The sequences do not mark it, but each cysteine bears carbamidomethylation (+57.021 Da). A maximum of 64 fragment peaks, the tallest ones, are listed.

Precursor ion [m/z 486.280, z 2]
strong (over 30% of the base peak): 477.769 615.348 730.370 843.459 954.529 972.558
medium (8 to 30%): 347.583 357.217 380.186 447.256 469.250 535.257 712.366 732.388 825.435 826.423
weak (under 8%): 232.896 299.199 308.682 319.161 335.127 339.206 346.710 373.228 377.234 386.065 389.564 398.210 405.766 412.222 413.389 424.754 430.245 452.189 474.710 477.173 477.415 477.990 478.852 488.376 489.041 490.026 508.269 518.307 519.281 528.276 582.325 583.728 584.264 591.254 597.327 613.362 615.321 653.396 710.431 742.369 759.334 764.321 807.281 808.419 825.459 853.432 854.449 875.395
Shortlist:
1. KIDPAKGDK (99%)
PTMs: none; Calculated mass: 970.5447 Da; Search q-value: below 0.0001; Protein's organism: Caulobacter vibrioides
Peak assignments: 319.161 y3, 339.206 b3-H2O, 346.710 b7-H2O++, 357.217 b3, 412.222 internal DPAK, 447.256 y4, 477.769 precursor-NH3++, 508.269 b5-NH3, 597.327 y6-H2O, 615.348 y6, 653.396 b6, 710.431 b7, 712.366 y7-H2O, 730.370 y7, 808.419 b8-NH3, 825.435 b8, 826.423 y8-NH3, 843.459 y8

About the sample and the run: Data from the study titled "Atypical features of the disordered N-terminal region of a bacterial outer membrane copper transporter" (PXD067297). organism=Caulobacter vibrioides NA1000. Recorded for this sample: strain: NA1000; medium: PYE. Digest: trypsin. The instrument used was timsTOF Pro.